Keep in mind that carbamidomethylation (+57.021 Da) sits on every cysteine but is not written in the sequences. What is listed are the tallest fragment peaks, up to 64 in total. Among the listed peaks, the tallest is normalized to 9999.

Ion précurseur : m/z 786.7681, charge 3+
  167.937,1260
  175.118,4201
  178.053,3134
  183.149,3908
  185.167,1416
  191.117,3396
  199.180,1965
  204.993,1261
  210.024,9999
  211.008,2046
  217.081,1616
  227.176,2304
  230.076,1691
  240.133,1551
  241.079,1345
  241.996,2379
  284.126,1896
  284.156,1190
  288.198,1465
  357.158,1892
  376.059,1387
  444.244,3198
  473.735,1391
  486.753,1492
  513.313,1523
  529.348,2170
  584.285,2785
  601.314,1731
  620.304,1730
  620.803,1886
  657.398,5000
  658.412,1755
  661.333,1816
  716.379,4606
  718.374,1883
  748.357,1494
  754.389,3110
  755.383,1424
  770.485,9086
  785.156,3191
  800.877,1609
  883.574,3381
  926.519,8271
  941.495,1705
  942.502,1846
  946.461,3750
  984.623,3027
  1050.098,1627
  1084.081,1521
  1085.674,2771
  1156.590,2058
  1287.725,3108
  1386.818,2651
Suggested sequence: AFPVCNLK[+42.0106]VSDTTLLQQLIR
Confidence in the match: 75%
Other possibilities: [+42.0106]-AFPVCNLKVSDTTLLQQLIR (prob. 20%)
Annotation (first sequence):
  167.937,1260 "?"
  175.118,4201 "y1"
  178.053,3134 "?"
  183.149,3908 "?"
  185.167,1416 "?"
  191.117,3396 "a2"
  199.180,1965 "?"
  204.993,1261 "?"
  210.024,9999 "?"
  211.008,2046 "?"
  217.081,1616 "?"
  227.176,2304 "?"
  230.076,1691 "?"
  240.133,1551 "?"
  241.079,1345 "?"
  241.996,2379 "?"
  284.126,1896 "?"
  284.156,1190 "?"
  288.198,1465 "y2"
  357.158,1892 "internal PVC"
  376.059,1387 "?"
  444.244,3198 "?"
  473.735,1391 "?"
  486.753,1492 "b8++"
  513.313,1523 "?"
  529.348,2170 "y4"
  584.285,2785 "internal PVCNL"
  601.314,1731 "?"
  620.304,1730 "?"
  620.803,1886 "?"
  657.398,5000 "y5"
  658.412,1755 "y5 isotope"
  661.333,1816 "?"
  716.379,4606 "?"
  718.374,1883 "?"
  748.357,1494 "?"
  754.389,3110 "internal PVCNLK[+42.0106]"
  755.383,1424 "internal PVCNLK[+42.0106] isotope"
  770.485,9086 "y6"
  785.156,3191 "?"
  800.877,1609 "?"
  883.574,3381 "y7"
  926.519,8271 "?"
  941.495,1705 "?"
  942.502,1846 "?"
  946.461,3750 "?"
  984.623,3027 "y8"
  1050.098,1627 "?"
  1084.081,1521 "b19-NH3++"
  1085.674,2771 "y9"
  1156.590,2058 "?"
  1287.725,3108 "y11"
  1386.818,2651 "y12"

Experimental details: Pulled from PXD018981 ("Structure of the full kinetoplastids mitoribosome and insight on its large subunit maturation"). Species listed for the study: Leishmania tarentolae and Trypanosoma cruzi cruzi. Cryo-EM study of mitoribosomes purified from the kinetoplastid parasites Leishmania tarentolae and Trypanosoma cruzi. Proteomics of the purified mitoribosome samples identifies their protein composition. The two species are analysed separately, without a treatment comparison. The experiment used Q Exactive as its mass spectrometer.